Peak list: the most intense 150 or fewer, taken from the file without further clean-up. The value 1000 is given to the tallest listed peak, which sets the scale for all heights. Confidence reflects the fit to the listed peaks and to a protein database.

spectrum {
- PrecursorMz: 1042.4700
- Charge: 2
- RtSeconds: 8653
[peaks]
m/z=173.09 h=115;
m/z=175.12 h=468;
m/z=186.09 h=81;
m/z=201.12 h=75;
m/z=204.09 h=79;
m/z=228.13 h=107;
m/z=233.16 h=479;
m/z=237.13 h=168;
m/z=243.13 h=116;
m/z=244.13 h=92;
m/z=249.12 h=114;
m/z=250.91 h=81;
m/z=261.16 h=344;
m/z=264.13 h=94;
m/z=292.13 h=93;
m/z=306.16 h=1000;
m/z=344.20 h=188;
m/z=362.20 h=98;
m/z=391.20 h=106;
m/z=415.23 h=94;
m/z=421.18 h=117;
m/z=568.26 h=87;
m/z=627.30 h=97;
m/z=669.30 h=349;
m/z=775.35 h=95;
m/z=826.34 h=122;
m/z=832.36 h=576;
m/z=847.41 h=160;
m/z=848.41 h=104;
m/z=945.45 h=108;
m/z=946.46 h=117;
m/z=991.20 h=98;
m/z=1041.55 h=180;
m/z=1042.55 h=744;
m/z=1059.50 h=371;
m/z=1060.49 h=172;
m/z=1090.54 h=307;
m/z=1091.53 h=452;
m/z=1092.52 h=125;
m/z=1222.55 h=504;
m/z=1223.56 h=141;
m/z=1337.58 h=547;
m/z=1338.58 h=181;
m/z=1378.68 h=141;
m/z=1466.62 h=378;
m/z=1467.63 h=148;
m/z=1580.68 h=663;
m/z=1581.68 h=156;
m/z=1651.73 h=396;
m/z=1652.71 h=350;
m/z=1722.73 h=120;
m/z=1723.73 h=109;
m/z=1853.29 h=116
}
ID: IFTAANEDYNLYTFDMR
Est. probability: 0.99
Not ruled out: none
Elemental formula: C94H134N22O30S | Calculated monoisotopic mass: 2082.9357 Da | Precursor mass error: -4.9 ppm | Intensity explained: 66% | Backbone bonds with an ion: 15 of 16 | Source protein: DDB1- and CUL4-associated factor 13 (DCAF13, Q9NV06) | Taxon: Homo sapiens | Stretches of unproven order: I1-F2
Fragment ions:
y1 +R: 175.12
y2 +M: 306.16
y3 +D: 421.18
y4 +F: 568.26
y5 +T: 669.30
y6 +Y: 832.36
y7 +L: 945.45
y8 +N: 1059.50
y9 +Y: 1222.55
y10 +D: 1337.58
y11 +E: 1466.62
y12 +N: 1580.68
y13 +A: 1651.73
y14 +A: 1722.73
b2 +IF: 261.16
b3 +T: 362.20
b3-H2O: 344.20
b4-H2O: 415.23
a2: 233.16
internal-TA: 173.09
internal-AN: 186.09
internal-NL: 228.13
internal-FT: 249.12
internal-YNL: 391.20
y7+i: 946.46
y9+i: 1223.56
y11+i: 1467.63
y12+i: 1581.68
y14+i: 1723.73

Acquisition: In terms of species, the sample is from Homo sapiens. Sample details: material: cultured cells; medium: RPMI 1640 with 10% fetal calf serum. Acquired with HCD fragmentation.